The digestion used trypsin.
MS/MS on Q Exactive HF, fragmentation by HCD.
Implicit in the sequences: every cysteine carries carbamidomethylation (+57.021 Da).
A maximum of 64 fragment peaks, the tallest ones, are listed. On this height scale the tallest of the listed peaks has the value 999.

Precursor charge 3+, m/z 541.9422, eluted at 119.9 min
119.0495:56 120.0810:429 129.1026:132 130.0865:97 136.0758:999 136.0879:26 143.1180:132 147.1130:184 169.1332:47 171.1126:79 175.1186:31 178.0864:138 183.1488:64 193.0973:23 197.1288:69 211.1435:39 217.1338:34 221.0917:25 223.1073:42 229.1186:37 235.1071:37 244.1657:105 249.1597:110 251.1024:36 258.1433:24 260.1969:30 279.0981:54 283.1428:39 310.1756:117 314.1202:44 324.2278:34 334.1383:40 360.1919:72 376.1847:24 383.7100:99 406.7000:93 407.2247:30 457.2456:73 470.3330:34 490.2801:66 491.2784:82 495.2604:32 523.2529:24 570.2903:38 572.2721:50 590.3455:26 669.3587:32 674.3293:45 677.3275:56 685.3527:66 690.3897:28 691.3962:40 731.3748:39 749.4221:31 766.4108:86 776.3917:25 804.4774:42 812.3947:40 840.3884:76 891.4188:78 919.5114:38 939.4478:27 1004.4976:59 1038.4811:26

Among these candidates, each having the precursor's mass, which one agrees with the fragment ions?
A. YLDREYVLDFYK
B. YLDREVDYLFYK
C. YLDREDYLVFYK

Option A.

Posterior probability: 99%
Fragment annotation: imm. F (120.08) | y1-H2O (129.10) | y1-NH3 (130.09) | imm. Y (136.08) | y1 (147.11) | int. LD (229.12) | a2 (249.16) | y2 (310.18) | int. LDF (376.18) | y6-H2O++ (383.71) | y3 (457.25) | y4 (572.27) | y10++ (674.33) | b5 (677.33) | y5 (685.35) | y6-H2O (766.41) | a6 (812.39) | b6 (840.39) | b7 (939.45)